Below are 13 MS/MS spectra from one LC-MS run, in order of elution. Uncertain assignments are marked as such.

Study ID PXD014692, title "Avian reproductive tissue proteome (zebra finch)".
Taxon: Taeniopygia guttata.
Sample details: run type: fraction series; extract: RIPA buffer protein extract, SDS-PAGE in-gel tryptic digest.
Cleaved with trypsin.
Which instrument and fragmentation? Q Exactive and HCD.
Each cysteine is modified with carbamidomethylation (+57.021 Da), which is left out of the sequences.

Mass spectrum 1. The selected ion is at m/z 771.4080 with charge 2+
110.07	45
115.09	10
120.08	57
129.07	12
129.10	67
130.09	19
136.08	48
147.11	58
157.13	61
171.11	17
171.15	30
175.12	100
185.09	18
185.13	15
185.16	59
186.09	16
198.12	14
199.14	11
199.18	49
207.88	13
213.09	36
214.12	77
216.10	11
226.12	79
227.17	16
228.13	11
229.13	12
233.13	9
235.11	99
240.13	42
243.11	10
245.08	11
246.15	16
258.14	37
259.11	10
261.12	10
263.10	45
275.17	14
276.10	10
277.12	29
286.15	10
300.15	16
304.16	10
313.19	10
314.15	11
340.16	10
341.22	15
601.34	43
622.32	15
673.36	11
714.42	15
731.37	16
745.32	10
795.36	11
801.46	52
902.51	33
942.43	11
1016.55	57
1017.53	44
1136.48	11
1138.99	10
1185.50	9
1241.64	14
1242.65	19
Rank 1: AIDPQNTSLGQQIR via the M+1 peak
Confidence in the match: firm, 98%
Next best: none found
Cleavages seen: 8 of 13 | Order not fixed by the main ion series: A1-I2, P4-Q5, G10-I13
Peaks accounted for: 175.12 is y1, 601.34 is y5, 714.42 is y6, 801.46 is y7, 902.51 is y8, 1016.55 is y9, 1241.64 is y11, 185.13 is b2, 300.15 is b3, 157.13 is a2, 240.13 is internal-SLG-H2O, 258.14 is internal-SLG, 314.15 is internal-GQQ, 340.16 is internal-PQN, 1242.65 is y11 M+1

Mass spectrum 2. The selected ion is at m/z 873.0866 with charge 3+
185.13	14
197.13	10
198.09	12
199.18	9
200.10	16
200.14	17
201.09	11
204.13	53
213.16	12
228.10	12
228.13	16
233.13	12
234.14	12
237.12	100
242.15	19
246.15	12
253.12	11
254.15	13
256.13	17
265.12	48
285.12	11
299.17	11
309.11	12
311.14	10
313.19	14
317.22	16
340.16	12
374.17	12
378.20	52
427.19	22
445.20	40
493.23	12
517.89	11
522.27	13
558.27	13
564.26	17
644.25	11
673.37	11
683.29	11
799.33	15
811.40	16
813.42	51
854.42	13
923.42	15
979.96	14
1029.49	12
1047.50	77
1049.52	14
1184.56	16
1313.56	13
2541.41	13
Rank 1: SSAGAALVLATSSDAEHPAESVADGSSK via the M+2 peak
Confidence in the match: good, 90%
Next best: none found
Cleavages seen: 11 of 27 | Species: Taeniopygia guttata | Order not fixed by the main ion series: S1-A5, A10-E16, P18-V22, G25-S26, S27-K28
Peaks accounted for: 234.14 is y2, 378.20 is y4, 493.23 is y5, 564.26 is y6, 1047.50 is y11, 1184.56 is y12, 923.42 is y19++, 979.96 is y20++, 1029.49 is y21++, 374.17 is b5, 445.20 is b6, 228.10 is b3-H2O, 285.12 is b4-H2O, 427.19 is b6-H2O, 200.10 is internal-AGA, 313.19 is internal-GAAL

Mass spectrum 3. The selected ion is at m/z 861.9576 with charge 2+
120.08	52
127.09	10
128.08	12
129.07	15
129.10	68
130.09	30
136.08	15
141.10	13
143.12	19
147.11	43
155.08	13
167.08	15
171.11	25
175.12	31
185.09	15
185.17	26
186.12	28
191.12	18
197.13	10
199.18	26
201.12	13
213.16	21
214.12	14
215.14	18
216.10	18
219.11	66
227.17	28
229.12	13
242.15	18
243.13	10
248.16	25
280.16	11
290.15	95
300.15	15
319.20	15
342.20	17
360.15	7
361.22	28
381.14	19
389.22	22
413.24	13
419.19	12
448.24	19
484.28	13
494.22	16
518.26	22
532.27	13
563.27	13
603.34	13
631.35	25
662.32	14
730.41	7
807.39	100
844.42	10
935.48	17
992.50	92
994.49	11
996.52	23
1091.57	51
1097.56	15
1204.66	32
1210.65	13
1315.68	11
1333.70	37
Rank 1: FAAVELVGKPFDEATK via the M+1 peak
Confidence in the match: firm, 99%
Next best: none found
Cleavages seen: 13 of 15 | Species: Taeniopygia guttata | Order not fixed by the main ion series: F1-A2, P10-F11
Peaks accounted for: 147.11 is y1, 248.16 is y2, 319.20 is y3, 448.24 is y4, 563.27 is y5, 807.39 is y7, 935.48 is y8, 992.50 is y9, 1091.57 is y10, 1204.66 is y11, 1333.70 is y12, 219.11 is b2, 290.15 is b3, 389.22 is b4, 518.26 is b5, 631.35 is b6, 730.41 is b7, 129.10 is y1-H2O, 130.09 is y1-NH3, 1315.68 is y12-H2O, 191.12 is a2, 361.22 is a4, 143.12 is internal-AV-CO, 171.11 is internal-AV, 185.17 is internal-LV-CO, 186.12 is internal-GK, 201.12 is internal-VE-CO, 213.16 is internal-LV, 215.14 is internal-EL-CO, 229.12 is internal-VE, 242.15 is internal-AAV, 243.13 is internal-EL, 300.15 is internal-AVE, 342.20 is internal-VEL, 360.15 is internal-PFD, 413.24 is internal-AVEL, 120.08 is imm F

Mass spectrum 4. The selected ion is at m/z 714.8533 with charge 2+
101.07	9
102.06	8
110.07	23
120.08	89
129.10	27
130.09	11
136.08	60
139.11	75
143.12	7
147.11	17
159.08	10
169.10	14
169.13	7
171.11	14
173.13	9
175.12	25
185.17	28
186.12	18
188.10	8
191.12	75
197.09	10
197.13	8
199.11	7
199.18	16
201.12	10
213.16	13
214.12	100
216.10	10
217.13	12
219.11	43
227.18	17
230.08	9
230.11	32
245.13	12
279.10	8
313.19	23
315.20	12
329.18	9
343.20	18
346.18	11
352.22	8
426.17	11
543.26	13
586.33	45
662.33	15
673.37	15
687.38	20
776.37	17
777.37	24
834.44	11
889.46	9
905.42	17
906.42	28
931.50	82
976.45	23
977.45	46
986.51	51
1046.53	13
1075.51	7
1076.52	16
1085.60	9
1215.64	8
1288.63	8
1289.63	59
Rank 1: AFYDPFTPVNTR via the M+1 peak
Confidence in the match: firm, 99%
Next best: none found
Cleavages seen: 7 of 11 | Species: Taeniopygia guttata | Order not fixed by the main ion series: A1-F2, P8-T11
Peaks accounted for: 175.12 is y1, 586.33 is y5, 687.38 is y6, 834.44 is y7, 931.50 is y8, 1046.53 is y9, 219.11 is b2, 191.12 is a2, 346.18 is internal-PFT, 426.17 is internal-FYD, 120.08 is imm F, 136.08 is imm Y

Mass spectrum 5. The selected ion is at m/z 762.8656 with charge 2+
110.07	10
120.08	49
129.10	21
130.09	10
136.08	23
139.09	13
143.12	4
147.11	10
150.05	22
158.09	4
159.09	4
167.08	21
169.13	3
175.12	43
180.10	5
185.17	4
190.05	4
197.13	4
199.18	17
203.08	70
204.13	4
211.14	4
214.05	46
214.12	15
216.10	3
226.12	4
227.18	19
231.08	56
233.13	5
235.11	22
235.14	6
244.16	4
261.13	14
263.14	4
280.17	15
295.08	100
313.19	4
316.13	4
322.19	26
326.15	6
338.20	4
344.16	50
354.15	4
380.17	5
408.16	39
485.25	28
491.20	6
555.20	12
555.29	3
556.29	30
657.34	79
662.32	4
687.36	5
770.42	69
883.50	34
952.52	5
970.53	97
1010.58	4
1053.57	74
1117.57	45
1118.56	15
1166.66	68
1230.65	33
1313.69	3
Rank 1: MM(+31.99)LM(+15.99)SLITAYFR
Confidence in the match: tentative, 55%
Next best: M(+31.99)MLM(+15.99)SLITAYFR - speculative, 35%
Localization is not certain.
Species: Taeniopygia guttata
Peaks accounted for, assuming the first: 175.12 is y1, 322.19 is y2, 485.25 is y3, 556.29 is y4, 657.34 is y5, 770.42 is y6, 883.50 is y7, 970.53 is y8, 1117.57 is y9, 1230.65 is y10, 295.08 is b2, 408.16 is b3, 555.20 is b4, 158.09 is y1-NH3, 952.52 is y8-H2O, 1053.57 is y9-CH4SO, 1166.66 is y10-CH4SO, 491.20 is b4-CH4SO, 380.17 is a3, 199.18 is internal-LI-CO, 227.18 is internal-LI, 233.13 is internal-LM(+15.99)-CO, 235.11 is internal-AY, 261.13 is internal-LM(+15.99), 120.08 is imm F, 136.08 is imm Y

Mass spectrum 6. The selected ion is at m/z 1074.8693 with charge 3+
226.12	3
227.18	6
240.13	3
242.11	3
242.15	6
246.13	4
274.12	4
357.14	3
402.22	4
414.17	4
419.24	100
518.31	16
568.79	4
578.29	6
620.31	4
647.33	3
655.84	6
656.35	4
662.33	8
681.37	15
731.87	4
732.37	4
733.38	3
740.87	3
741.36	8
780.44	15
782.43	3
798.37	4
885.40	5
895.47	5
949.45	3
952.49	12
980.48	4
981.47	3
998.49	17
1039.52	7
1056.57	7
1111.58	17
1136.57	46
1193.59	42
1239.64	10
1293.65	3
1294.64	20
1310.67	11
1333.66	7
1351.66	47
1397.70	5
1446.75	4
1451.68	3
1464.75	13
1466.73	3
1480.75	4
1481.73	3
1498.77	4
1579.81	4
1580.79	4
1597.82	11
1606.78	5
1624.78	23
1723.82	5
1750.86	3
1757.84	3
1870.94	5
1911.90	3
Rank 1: KTANYYGSLLQASTVCLGTGPSGDVYVPFR via the M+1 peak
Confidence in the match: firm, 99%
Next best: none found
Cleavages seen: 23 of 29 | Species: Taeniopygia guttata | Order not fixed by the main ion series: K1-Y5, P28-R30
Peaks accounted for: 419.24 is y3, 518.31 is y4, 681.37 is y5, 780.44 is y6, 895.47 is y7, 952.49 is y8, 1039.52 is y9, 1136.57 is y10, 568.79 is y10++, 1193.59 is y11, 1294.64 is y12, 1351.66 is y13, 1464.75 is y14, 1624.78 is y15, 578.29 is b5, 741.36 is b6, 798.37 is b7, 885.40 is b8, 998.49 is b9, 1111.58 is b10, 1239.64 is b11, 1310.67 is b12, 655.84 is b12++, 1397.70 is b13, 1498.77 is b14, 1597.82 is b15, 1757.84 is b16, 1870.94 is b17, 402.22 is y3-NH3, 1333.66 is y13-H2O, 1446.75 is y14-H2O, 1606.78 is y15-H2O, 980.48 is b9-H2O, 981.47 is b9-NH3, 1293.65 is b12-NH3, 647.33 is b12-NH3++, 1480.75 is b14-H2O, 1481.73 is b14-NH3, 740.87 is b14-H2O++, 1579.81 is b15-H2O, 1580.79 is b15-NH3, 227.18 is internal-LL, 242.11 is internal-GPS, 242.15 is internal-LQ, 246.13 is internal-CL-CO, 274.12 is internal-CL, 357.14 is internal-PSGD

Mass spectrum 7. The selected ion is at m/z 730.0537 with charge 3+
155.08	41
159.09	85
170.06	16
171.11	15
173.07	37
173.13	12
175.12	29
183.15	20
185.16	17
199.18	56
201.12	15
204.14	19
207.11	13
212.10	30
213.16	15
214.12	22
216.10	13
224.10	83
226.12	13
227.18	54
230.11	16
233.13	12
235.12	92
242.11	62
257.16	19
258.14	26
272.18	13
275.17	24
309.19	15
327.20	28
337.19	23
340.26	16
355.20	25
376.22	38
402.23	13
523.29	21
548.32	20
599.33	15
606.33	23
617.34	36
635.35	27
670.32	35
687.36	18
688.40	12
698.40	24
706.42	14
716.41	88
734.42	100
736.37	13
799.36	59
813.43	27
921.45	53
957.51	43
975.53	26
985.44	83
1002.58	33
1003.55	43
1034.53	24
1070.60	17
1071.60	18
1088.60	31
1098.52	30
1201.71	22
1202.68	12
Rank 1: HPTLVSVPGSLLWEM(+15.99)FTQK via the M+2 peak
Confidence in the match: firm, 99%
Next best: none found
Cleavages seen: 12 of 18 | Species: Taeniopygia guttata | Order not fixed by the main ion series: H1-P2, T3-V5, P8-S10, Q18-K19
Peaks accounted for: 275.17 is y2, 376.22 is y3, 523.29 is y4, 670.32 is y5, 799.36 is y6, 985.44 is y7, 1098.52 is y8, 235.12 is b2, 548.32 is b5, 635.35 is b6, 734.42 is b7, 975.53 is b10, 1088.60 is b11, 1201.71 is b12, 257.16 is y2-H2O, 258.14 is y2-NH3, 606.33 is y5-CH4SO, 921.45 is y7-CH4SO, 1034.53 is y8-CH4SO, 617.34 is b6-H2O, 716.41 is b7-H2O, 957.51 is b10-H2O, 1070.60 is b11-H2O, 706.42 is a7, 155.08 is internal-PG, 173.13 is internal-SL-CO, 185.16 is internal-LV-CO, 199.18 is internal-LL-CO, 201.12 is internal-SL, 212.10 is internal-TQ-H2O, 213.16 is internal-LV, 224.10 is internal-PGS-H2O, 227.18 is internal-LL, 230.11 is internal-TQ, 242.11 is internal-PGS, 355.20 is internal-PGSL, 159.09 is imm W, 1071.60 is b11-H2O M+1

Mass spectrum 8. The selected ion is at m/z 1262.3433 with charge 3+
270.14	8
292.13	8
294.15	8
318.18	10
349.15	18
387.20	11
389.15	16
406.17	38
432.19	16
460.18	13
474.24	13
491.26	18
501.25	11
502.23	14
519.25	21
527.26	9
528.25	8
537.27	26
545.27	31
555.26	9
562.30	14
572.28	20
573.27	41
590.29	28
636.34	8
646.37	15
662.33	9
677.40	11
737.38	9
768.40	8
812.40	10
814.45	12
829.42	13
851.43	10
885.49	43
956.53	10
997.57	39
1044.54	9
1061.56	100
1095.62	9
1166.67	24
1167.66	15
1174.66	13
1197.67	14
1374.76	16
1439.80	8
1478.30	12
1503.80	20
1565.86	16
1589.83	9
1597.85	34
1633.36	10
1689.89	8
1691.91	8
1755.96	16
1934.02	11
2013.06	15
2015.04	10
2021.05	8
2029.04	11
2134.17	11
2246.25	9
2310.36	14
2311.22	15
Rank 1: NSFGLAPAAPLQVHAPLAPNQSVEITLPLN(+0.98)TVGSVMK via the M+2 peak
Confidence in the match: speculative, 25%
Next best: NSFGLAPAAPLQVHAPLAPN(+0.98)QSVEITLPLNTVGSVMK via the M+2 peak - speculative, 20%; NSFGLAPAAPLQVHAPLAPNQ(+0.98)SVEITLPLNTVGSVMK via the M+2 peak - speculative, 5%; NSFGLAPAAPLQVHAPLAPNQSVEITLPLNTVGSVMK via the M+3 peak - speculative, 5%; anything else - tentative, 45%
A deamidated peptide is hard to tell from a heavier isotope of the unmodified one.
Peaks accounted for, assuming the first: 349.15 is b3, 406.17 is b4, 519.25 is b5, 590.29 is b6, 829.42 is b9, 1755.96 is b18, 389.15 is b4-NH3, 501.25 is b5-H2O, 502.23 is b5-NH3, 572.28 is b6-H2O, 573.27 is b6-NH3, 812.40 is b9-NH3, 491.26 is a5, 562.30 is a6, 292.13 is internal-SFG, 318.18 is internal-FGL

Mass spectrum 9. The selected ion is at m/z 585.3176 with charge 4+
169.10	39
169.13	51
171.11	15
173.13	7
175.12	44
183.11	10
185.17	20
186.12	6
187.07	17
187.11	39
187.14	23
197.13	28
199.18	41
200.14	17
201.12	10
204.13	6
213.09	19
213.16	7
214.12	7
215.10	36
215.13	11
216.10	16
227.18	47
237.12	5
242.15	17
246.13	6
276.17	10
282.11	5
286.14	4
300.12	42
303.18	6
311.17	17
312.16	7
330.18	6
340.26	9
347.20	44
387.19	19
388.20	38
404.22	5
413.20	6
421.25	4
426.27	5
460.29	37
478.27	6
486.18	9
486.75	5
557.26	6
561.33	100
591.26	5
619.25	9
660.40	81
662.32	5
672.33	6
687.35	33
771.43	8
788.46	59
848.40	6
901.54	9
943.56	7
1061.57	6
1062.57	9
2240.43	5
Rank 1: VDPVNFKFLSQCLQVTLATR via the M+2 peak
Confidence in the match: firm, 98%
Next best: none found
Cleavages seen: 12 of 19 | Species: Taeniopygia guttata | Order not fixed by the main ion series: V1-D2, V4-F6, K7-Q11
Peaks accounted for: 175.12 is y1, 276.17 is y2, 347.20 is y3, 460.29 is y4, 561.33 is y5, 660.40 is y6, 788.46 is y7, 901.54 is y8, 1061.57 is y9, 215.10 is b2, 312.16 is b3, 672.33 is b6, 330.18 is y3-NH3, 771.43 is y7-NH3, 187.11 is a2, 169.13 is internal-PV-CO, 173.13 is internal-LS-CO, 183.11 is internal-LS-H2O, 186.12 is internal-VN-CO, 197.13 is internal-PV, 201.12 is internal-LS, 213.09 is internal-DP, 214.12 is internal-VN, 216.10 is internal-SQ, 242.15 is internal-LQ, 311.17 is internal-PVN, 1062.57 is y9 M+1

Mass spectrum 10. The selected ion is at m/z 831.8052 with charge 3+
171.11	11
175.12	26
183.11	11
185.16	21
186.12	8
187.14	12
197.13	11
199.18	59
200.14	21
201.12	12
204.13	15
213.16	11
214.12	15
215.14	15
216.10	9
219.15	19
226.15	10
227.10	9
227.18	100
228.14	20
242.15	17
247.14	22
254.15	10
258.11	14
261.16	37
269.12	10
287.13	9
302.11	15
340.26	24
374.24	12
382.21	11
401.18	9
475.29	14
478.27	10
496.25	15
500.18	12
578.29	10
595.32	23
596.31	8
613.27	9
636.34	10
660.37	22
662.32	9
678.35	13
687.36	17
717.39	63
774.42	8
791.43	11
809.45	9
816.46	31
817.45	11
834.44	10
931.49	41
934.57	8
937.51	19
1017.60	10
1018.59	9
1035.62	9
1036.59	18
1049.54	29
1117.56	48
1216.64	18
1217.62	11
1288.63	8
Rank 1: ILLPGNLNVTLQVWDVGGQTIGGK via the M+1 peak
Confidence in the match: firm, 98%
Next best: none found
Cleavages seen: 14 of 23 | Species: Taeniopygia guttata | Order not fixed by the main ion series: P4-V9, L11-Q12, G18-Q19, G23-K24
Peaks accounted for: 204.13 is y2, 261.16 is y3, 374.24 is y4, 475.29 is y5, 660.37 is y7, 717.39 is y8, 816.46 is y9, 931.49 is y10, 1117.56 is y11, 1216.64 is y12, 227.18 is b2, 340.26 is b3, 934.57 is b9, 1035.62 is b10, 186.12 is y2-H2O, 1018.59 is b10-NH3, 199.18 is a2, 171.11 is internal-IG, 183.11 is internal-VT-H2O, 187.14 is internal-TL-CO, 197.13 is internal-TL-H2O, 200.14 is internal-NL-CO, 201.12 is internal-VT, 214.12 is internal-NV, 215.14 is internal-TL, 228.14 is internal-NL, 242.15 is internal-LQ, 269.12 is internal-PGN, 287.13 is internal-GQT, 302.11 is internal-WD, 382.21 is internal-LPGN, 401.18 is internal-VWD, 496.25 is internal-PGNLN, 595.32 is internal-PGNLNV

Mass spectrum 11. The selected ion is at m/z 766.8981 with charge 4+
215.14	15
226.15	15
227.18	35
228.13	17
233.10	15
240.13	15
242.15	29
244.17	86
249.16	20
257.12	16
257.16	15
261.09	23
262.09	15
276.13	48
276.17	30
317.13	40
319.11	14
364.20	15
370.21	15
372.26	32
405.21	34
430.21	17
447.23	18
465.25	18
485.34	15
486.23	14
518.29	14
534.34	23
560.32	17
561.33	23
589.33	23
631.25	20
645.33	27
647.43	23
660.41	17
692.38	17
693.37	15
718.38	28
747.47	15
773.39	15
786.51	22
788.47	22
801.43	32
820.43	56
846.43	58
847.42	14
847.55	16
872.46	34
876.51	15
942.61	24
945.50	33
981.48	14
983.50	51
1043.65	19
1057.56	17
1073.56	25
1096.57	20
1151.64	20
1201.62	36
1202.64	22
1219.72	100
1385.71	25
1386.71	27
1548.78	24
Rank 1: VAAQGFAVGALTCGVLYSM(+15.99)FQEYVLKPK via the M+1 peak
Confidence in the match: good, 90%
Next best: none found
Cleavages seen: 13 of 27 | Species: Taeniopygia guttata | Order not fixed by the main ion series: V1-A3, G5-A7, V8-G9, L11-L16, S18-M19, F20-Q21, Y23-V24, P27-K28
Peaks accounted for: 244.17 is y2, 372.26 is y3, 485.34 is y4, 747.47 is y6, 876.51 is y7, 1151.64 is y9, 1385.71 is y11, 693.37 is y11++, 1548.78 is y12, 1096.57 is y18++, 242.15 is b3, 370.21 is b4, 645.33 is b7, 801.43 is b9, 872.46 is b10, 226.15 is y2-H2O, 1201.62 is y21-NH3++, 228.13 is internal-AVG, 257.12 is internal-AQG, 276.13 is internal-GFA, 317.13 is internal-CGV, 319.11 is internal-TCG, 430.21 is internal-CGVL, 1386.71 is y11 M+1

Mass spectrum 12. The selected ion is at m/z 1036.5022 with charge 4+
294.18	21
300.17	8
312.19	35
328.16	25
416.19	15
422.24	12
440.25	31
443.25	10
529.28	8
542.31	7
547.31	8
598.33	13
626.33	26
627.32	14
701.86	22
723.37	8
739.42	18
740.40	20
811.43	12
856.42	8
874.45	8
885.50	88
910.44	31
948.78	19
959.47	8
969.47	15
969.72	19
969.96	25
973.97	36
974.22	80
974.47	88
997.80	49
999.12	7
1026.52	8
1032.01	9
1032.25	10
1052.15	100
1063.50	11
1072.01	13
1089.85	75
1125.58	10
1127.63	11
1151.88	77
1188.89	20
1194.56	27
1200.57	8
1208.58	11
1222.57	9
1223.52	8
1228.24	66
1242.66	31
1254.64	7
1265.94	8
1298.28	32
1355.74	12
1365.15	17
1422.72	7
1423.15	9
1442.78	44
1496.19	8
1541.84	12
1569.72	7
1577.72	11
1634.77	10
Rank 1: FTPITQWLYFDALECLPEENRDTLLTEEQCRPR via the M+2 peak
Confidence in the match: good, 90%
Next best: none found
Cleavages seen: 13 of 32 | Species: Taeniopygia guttata | Order not fixed by the main ion series: F1-T2, A12-E14, C15-L16, P17-D22, T23-R33
Peaks accounted for: 701.86 is y11++, 1072.01 is y17++, 1208.58 is y19++, 1365.15 is y22++, 910.44 is y22+++, 948.78 is y23+++, 1496.19 is y24++, 997.80 is y24+++, 1577.72 is y25++, 1052.15 is y25+++, 1089.85 is y26+++, 1151.88 is y27+++, 1194.56 is y28+++, 1228.24 is y29+++, 1265.94 is y30+++, 1298.28 is y31+++, 973.97 is y31++++, 874.45 is b7, 1063.50 is y17-NH3++, 328.16 is b3-H2O, 542.31 is b5-H2O, 856.42 is b7-H2O, 294.18 is internal-TPI-H2O, 300.17 is internal-WL, 312.19 is internal-TPI, 416.19 is internal-TQW, 440.25 is internal-PITQ, 443.25 is internal-DTLL, 529.28 is internal-ITQW, 626.33 is internal-PITQW, 974.22 is y31++++ M+1, 974.47 is y31++++ M+2

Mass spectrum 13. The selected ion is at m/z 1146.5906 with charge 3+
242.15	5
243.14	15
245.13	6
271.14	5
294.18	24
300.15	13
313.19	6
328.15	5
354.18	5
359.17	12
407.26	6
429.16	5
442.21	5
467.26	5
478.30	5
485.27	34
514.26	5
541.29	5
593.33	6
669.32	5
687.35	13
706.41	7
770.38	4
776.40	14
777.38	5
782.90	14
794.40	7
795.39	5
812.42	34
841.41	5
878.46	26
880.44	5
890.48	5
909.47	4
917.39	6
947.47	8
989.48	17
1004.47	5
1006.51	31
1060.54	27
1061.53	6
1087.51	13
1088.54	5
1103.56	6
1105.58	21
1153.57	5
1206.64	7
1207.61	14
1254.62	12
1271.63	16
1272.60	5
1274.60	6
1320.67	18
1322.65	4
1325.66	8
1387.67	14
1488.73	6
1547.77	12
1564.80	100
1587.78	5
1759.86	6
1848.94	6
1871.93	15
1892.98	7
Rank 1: NKELPTEPPFTAYVGNLPFNTVQGDIDAIFK via the M+2 peak
Confidence in the match: firm, 99%
Next best: none found
Cleavages seen: 20 of 30 | Species: Taeniopygia guttata | Order not fixed by the main ion series: N1-K2, E3-L4, P5-E7, G15-L17, P18-F19, V22-Q23, G24-D25, F30-K31
Peaks accounted for: 294.18 is y2, 407.26 is y3, 478.30 is y4, 593.33 is y5, 706.41 is y6, 878.46 is y8, 1105.58 is y10, 1206.64 is y11, 1320.67 is y12, 1564.80 is y14, 782.90 is y14++, 1848.94 is y17, 243.14 is b2, 485.27 is b4, 812.42 is b7, 909.47 is b8, 1006.51 is b9, 1153.57 is b10, 1254.62 is b11, 1325.66 is b12, 1488.73 is b13, 1587.78 is b14, 794.40 is b14++, 1871.93 is b17, 1088.54 is y10-NH3, 1547.77 is y14-NH3, 354.18 is b3-H2O, 467.26 is b4-H2O, 795.39 is b7-NH3, 989.48 is b9-NH3, 245.13 is internal-PF, 271.14 is internal-VGN, 300.15 is internal-IDA, 328.15 is internal-PTE, 359.17 is internal-PFN, 514.26 is internal-PPFTA